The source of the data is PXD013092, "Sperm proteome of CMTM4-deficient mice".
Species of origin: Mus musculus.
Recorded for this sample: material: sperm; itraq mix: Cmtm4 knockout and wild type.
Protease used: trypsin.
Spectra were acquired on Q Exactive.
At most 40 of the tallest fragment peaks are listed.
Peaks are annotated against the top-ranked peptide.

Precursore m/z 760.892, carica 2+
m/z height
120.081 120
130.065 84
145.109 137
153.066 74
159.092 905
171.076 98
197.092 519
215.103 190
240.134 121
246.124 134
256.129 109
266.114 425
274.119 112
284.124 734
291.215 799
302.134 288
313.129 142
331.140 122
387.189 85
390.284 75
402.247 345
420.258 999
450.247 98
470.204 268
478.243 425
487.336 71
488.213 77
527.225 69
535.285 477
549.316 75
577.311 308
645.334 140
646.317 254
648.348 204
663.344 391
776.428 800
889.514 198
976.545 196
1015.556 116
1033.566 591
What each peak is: 145.11 [cleaved tag] | 159.09 [immonium W] | 197.09 [b2-18] | 215.10 [b2] | 246.12 [int SW-28] | 274.12 [int SW] | 284.12 [b3-18] | 291.22 [y1] | 302.13 [b3] | 313.13 [int SWG-18] | 331.14 [int SWG] | 402.25 [y2-18] | 420.26 [y2] | 470.20 [b4-18] | 488.21 [b4] | 527.23 [b5-18] | 535.29 [y3] | 645.33 [y4-18] | 646.32 [y4-17] | 663.34 [y4] | 776.43 [y5] | 889.51 [y6] | 976.55 [y7] | 1015.56 [y8-18] | 1033.57 [y8]
Candidate: (ac)-ATSWGSILQDEK(itraq4)
P(correct): 99%
Chemical formula: C64[13C]3H105N16[15N]O23
Calculated monoisotopic mass: 1519.7640 Da
Explained intensity: 79%
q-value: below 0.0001
Protein's organism: Mus musculus
Observed mass: 1519.769 Da
Order not shown by the fragments: A1-T2